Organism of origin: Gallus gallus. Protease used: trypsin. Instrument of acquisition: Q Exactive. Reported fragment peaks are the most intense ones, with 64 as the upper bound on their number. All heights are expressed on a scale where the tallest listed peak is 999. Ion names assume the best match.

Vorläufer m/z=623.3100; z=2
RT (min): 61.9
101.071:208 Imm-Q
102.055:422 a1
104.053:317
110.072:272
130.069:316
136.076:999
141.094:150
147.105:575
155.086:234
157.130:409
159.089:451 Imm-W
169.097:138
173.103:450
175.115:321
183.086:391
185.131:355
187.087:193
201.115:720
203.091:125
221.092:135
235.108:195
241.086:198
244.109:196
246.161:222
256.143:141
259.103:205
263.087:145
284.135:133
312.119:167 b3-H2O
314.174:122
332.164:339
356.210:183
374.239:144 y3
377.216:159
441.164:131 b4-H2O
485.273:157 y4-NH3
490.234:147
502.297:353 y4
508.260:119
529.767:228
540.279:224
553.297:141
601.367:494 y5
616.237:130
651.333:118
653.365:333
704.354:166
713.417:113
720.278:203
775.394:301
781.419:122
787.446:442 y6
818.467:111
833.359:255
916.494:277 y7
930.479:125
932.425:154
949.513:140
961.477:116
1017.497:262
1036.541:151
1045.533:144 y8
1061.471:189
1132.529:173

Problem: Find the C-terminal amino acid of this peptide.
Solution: K (lysine).

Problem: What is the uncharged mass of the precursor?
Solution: The expression (m/z − 1.00728) × 2 evaluates to 1244.605 Da.

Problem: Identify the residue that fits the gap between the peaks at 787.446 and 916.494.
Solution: The separation is 129.048, consistent with glutamate (E) at residue mass 129.043.

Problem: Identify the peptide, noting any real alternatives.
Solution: {"EAEEWVQQVK": "high, 99%"}

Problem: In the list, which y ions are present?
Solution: y3, y4, y5, y6, y7 and y8.

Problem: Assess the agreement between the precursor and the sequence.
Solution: Referenced to the computed m/z of 623.3091, the error is +1.4 ppm.

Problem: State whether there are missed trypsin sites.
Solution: None present.